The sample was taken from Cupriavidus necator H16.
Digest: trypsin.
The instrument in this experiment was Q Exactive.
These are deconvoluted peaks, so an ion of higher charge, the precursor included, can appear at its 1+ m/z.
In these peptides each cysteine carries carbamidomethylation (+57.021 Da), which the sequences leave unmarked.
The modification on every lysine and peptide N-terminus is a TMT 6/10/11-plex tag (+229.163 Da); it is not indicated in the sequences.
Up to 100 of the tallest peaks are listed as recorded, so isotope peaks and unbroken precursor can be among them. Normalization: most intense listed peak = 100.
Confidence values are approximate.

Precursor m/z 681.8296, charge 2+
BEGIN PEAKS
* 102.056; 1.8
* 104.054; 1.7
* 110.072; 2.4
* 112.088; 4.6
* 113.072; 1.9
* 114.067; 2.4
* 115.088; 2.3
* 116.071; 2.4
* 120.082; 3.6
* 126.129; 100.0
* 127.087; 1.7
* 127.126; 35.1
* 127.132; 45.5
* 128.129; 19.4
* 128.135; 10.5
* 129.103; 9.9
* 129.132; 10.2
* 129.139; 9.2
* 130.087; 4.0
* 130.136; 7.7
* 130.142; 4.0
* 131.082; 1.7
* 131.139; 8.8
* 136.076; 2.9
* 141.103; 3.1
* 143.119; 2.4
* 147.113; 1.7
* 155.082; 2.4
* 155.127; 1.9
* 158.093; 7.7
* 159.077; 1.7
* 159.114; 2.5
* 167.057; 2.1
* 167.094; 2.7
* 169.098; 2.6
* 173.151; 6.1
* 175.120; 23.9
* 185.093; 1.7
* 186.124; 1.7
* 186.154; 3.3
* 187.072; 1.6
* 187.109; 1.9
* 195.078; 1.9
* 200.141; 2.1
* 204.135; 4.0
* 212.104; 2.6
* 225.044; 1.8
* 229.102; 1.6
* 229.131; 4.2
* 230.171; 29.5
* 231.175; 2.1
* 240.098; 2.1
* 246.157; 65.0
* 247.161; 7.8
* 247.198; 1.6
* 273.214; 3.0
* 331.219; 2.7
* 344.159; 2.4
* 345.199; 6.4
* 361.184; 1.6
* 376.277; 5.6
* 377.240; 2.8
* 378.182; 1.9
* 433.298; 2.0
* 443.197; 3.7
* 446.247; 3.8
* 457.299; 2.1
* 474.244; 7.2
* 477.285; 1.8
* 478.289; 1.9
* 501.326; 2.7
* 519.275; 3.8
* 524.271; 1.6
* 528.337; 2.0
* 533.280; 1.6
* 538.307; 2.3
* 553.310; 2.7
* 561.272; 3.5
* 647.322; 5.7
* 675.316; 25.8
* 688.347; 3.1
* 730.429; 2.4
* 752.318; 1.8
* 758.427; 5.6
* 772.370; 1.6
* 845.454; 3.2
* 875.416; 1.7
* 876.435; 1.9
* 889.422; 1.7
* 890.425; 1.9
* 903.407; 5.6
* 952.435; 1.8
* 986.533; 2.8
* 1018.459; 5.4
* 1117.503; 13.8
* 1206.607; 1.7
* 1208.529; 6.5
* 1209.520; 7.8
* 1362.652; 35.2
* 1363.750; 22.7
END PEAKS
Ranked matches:
1) DESNPMVDAR, 99%
Mods: only the fixed ones
Monoisotopic mass: 1361.6448 Da
Protein: CpaF family protein (cpaF2, Q0K4T6)
Protein positions: 149-158
Cleavage: one end was not made by the enzyme
Ions assigned: 175.120 -> y1, 246.157 -> y2, 361.184 -> y3, 688.347 -> y6, 889.422 -> y8, 1018.459 -> y9, 345.199 -> b1, 474.244 -> b2, 561.272 -> b3, 675.316 -> b4, 772.370 -> b5, 903.407 -> b6, 1117.503 -> b8, 158.093 -> y1-NH3, 229.131 -> y2-NH3, 344.159 -> y3-NH3, 446.247 -> a2, 533.280 -> a3, 647.322 -> a4, 875.416 -> a6, 1362.652 -> parent, 443.197 -> PMVD internal, 102.056 -> immonium E, 104.054 -> immonium M, 112.088 -> immonium R-NH3, 230.171 -> cleaved tag, 126.129 -> reporter ion, 127.126 -> reporter ion, 127.132 -> reporter ion, 128.129 -> reporter ion, 128.135 -> reporter ion, 129.132 -> reporter ion, 129.139 -> reporter ion, 130.136 -> reporter ion, 130.142 -> reporter ion, 131.139 -> reporter ion, 231.175 -> cleaved tag+i, 247.161 -> y2+i, 890.425 -> y8+i